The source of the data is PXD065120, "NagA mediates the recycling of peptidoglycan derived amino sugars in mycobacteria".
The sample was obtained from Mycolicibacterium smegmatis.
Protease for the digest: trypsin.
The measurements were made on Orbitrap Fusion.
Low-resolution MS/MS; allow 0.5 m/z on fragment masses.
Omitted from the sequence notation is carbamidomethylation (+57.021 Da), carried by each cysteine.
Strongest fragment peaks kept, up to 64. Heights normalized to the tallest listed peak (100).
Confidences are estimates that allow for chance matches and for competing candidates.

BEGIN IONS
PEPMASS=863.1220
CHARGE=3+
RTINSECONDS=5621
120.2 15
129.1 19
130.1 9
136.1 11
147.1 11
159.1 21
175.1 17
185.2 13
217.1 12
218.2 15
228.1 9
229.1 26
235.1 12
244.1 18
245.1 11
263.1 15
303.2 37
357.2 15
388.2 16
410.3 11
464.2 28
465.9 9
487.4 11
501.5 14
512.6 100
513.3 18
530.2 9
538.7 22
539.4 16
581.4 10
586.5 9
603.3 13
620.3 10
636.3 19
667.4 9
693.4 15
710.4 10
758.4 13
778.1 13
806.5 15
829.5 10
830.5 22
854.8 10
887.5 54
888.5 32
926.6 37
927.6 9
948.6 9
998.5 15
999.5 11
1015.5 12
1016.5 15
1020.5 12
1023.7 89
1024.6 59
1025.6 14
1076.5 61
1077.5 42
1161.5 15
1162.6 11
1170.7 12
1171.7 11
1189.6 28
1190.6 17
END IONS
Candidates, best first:
#1 DRFQNAESAGIVEFPPAGTLVGIAK (prob. 99%)
PTMs: none
Precursor error: -0.0 ppm
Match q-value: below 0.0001
Protein's organism: Mycolicibacterium smegmatis
Annotated peaks:
147.1 y1
218.2 y2
388.2 y4
487.4 y5
758.4 y8
829.5 y9
926.6 y10
1023.7 y11
512.6 y11²⁺
1170.7 y12
948.6 b8
1076.5 b10
538.7 b10²⁺
1189.6 b11
244.1 a2
120.2 imm. F
927.6 y10 13C
1024.6 y11 13C
1077.5 b10 13C
1171.7 y12 13C
1190.6 b11 13C